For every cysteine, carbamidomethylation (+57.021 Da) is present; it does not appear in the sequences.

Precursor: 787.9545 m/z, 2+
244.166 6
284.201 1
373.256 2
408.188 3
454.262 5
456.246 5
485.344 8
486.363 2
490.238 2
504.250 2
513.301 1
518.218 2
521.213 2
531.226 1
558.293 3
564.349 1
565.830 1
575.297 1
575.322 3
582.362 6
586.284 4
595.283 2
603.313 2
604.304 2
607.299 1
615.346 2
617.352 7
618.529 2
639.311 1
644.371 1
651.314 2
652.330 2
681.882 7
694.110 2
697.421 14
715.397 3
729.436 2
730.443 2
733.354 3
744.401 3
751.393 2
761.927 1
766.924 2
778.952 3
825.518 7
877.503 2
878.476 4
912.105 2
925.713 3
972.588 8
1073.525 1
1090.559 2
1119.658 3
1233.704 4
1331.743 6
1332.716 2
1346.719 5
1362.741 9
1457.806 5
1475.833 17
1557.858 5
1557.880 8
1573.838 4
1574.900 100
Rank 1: VLENFFKPDIKPK 99%
Elemental formula: C76H119N17O19; Calculated monoisotopic mass: 1573.8868 Da; Error: +4.8 ppm; Share of listed intensity explained: 72%; Protein match: 2-succinyl-5-enolpyruvyl-6-hydroxy-3-cyclohexene-1-carboxylate synthase (menD, A0A3M7TC52); Organism: Chryseobacterium nematophagum; Measured neutral mass: 1573.894 Da
Peak annotations: 244.166 y2, 485.344 y4, 697.421 y6, 825.518 y7, 972.588 y8, 1119.658 y9, 1233.704 y10, 617.352 y10^2, 1362.741 y11, 681.882 y11^2, 1475.833 y12, 456.246 b4, 603.313 b5, 878.476 b7, 1090.559 b9, 1331.743 b11, 582.362 y5-H2O, 1457.806 y12-H2O, 586.284 b5-NH3, 733.354 b6-NH3, 1073.525 b9-NH3, 575.322 a5, 778.952 precursor-H2O^2, 1574.900 precursor

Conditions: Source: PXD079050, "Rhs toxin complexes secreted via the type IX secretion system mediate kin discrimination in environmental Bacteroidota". The sample was sourced from Chryseobacterium nematophagum. Experimental condition: material: culture supernatant (secreted proteins); time: overnight culture; extract: TCA precipitation. Proteins were cut into peptides with trypsin. Spectra were acquired on timsTOF HT.